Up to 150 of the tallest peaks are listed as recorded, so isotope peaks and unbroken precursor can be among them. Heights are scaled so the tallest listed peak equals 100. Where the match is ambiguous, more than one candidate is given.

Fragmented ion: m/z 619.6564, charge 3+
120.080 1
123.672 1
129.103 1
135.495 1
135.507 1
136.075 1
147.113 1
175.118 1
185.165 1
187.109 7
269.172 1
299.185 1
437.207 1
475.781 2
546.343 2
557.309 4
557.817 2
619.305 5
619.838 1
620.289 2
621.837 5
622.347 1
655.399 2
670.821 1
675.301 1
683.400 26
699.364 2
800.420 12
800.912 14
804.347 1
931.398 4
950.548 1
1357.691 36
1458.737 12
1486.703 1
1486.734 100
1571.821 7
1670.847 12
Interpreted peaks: 136.075 immonium Y | 187.109 y2 | 475.781 b8²⁺ | 546.343 b4 | 557.309 b9²⁺ | 621.837 b10²⁺ | 675.301 int PGLYED | 683.400 b5 | 800.420 b13²⁺ | 950.548 b8 | 1357.691 b11 | 1458.737 a12 | 1486.734 b12 | 1670.847 b14
Plausible peptides:
1) RLYLHPGLYEDELAAP (99%)
Error: +0.3 ppm; Backbone bonds with an ion: 9 of 15; Neutral mass: 1855.947 Da

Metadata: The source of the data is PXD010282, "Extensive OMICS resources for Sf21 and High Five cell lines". Species listed for the study: Spodoptera frugiperda and Trichoplusia ni. The sample: strain: High Five; material: cells; extract: tryptic peptides, high pH reversed-phase prefractionated; method: MaxQuant Andromeda peak list, HCD FTMS. Digested with trypsin. Peaks come from MaxQuant's processed lists, in which most multiply charged fragments are given as 1+.